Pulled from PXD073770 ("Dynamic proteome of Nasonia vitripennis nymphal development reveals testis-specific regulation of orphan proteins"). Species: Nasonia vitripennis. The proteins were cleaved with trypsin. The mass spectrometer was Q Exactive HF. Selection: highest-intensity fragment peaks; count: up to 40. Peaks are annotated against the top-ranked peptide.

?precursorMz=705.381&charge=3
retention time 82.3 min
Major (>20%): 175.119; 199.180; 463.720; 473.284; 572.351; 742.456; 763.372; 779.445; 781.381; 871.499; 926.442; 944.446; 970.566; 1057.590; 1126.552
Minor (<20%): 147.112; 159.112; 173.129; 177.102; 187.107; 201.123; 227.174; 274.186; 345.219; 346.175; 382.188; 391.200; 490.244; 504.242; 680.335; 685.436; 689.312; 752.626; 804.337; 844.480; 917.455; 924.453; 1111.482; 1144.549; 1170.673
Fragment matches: {"175.12": "y1 +R", "274.19": "y2 +V", "345.22": "y3 +A", "473.28": "y4 +Q", "572.35": "y5 +V", "685.44": "y6 +L", "742.46": "y7 +G", "871.50": "y8 +E", "970.57": "y9 +V", "1057.59": "y10 +S", "1170.67": "y11 +L", "680.34": "b7", "781.38": "b8 +T", "391.20": "b8²⁺", "944.45": "b9 +Y", "1144.55": "b11 +LS", "763.37": "b8-H2O", "382.19": "b8-H2O²⁺", "926.44": "b9-H2O", "463.72": "b9-H2O²⁺", "1126.55": "b11-H2O", "159.11": "internal SV-CO", "173.13": "internal SL-CO", "187.11": "internal SV", "201.12": "internal SL"}
Proposed sequence: HVGADSLTYLSVEGLVQAVR
Probability correct: 99%
Close rivals: nothing close
Formula: C93H152N26O30
Cleavages seen: 13 of 19
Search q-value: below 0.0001
Taxon: Nasonia vitripennis
Neutral mass: 2113.121 Da
Order not fixed by the main ion series: H1-L7